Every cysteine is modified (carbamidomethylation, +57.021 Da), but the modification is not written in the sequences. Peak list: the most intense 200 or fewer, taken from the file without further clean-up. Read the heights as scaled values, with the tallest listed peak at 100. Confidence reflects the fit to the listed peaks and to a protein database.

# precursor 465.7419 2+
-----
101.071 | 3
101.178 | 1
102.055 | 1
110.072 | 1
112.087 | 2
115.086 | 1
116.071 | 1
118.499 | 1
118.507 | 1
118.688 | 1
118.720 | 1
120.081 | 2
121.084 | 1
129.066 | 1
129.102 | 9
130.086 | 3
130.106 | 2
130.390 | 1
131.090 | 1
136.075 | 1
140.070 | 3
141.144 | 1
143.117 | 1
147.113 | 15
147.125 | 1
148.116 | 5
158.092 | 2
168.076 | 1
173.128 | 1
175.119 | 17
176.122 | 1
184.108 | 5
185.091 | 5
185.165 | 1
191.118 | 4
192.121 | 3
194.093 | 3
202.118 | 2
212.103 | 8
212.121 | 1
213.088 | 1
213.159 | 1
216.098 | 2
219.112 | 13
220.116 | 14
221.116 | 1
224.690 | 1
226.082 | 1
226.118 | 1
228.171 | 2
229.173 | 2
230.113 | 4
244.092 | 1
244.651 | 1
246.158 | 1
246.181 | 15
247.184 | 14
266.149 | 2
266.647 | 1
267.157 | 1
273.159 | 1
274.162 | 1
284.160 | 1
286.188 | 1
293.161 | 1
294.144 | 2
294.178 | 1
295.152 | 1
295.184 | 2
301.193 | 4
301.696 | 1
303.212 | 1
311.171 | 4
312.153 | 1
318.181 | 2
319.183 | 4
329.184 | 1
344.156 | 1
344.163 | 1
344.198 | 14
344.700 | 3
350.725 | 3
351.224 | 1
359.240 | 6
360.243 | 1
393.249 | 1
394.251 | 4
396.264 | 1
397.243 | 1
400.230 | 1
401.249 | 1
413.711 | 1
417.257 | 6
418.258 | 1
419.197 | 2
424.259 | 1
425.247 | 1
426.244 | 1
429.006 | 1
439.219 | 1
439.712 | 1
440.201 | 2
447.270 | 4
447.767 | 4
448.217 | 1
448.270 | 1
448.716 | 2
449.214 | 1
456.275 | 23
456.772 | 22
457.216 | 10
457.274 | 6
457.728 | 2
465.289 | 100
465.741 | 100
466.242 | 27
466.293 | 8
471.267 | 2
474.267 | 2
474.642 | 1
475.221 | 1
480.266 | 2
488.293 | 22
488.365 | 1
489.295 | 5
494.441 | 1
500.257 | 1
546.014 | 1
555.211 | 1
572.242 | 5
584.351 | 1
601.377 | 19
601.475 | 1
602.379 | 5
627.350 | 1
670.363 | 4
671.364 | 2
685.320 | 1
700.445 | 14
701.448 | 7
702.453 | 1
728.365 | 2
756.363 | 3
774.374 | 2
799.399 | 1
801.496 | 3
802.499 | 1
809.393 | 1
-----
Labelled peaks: y1 +R = 175.119, y2 +A = 246.158, y3 +L = 359.240, y4 +D = 474.267, y6²⁺ +GR = 344.198, b2 +NE = 244.092, b4 +GR = 457.216, b5 +D = 572.242, b6 +L = 685.320, b7 +A = 756.363, y1-NH3 = 158.092, y6-NH3 = 670.363, y7-NH3 = 799.399, b2-H2O = 226.082, b5-NH3 = 555.211, a2 = 216.098, a7 = 728.365, p²⁺ = 465.741, imm(E) = 102.055, imm(R-NH3) = 112.087, y1 isotope = 176.122, y6²⁺ isotope = 344.700, y3 isotope = 360.243, p²⁺ isotope = 466.242, y6-NH3 isotope = 671.364
Putative peptide: NEGRDLAR - 0.98
PTMs: none | Matched intensity: 30% | Bond coverage: 5 of 7 | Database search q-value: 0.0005 | Measured neutral mass: 929.469 Da | Residues the ladder does not order: N1-E2, G3-R4

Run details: Organism(s): Marchantia polymorpha. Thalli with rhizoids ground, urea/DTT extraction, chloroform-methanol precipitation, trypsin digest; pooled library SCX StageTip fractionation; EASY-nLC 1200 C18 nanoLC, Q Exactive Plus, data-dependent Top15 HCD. Recorded for this sample: run type: fraction series; material: thallus with rhizoids; pooled conditions: Tak-1, Tak-2, Mpfer-1, Mpmri-1; extract: strong cation exchange fractionation; fraction: SCX fraction 8. Digestion protease: trypsin. These are HCD spectra acquired on Q Exactive Plus.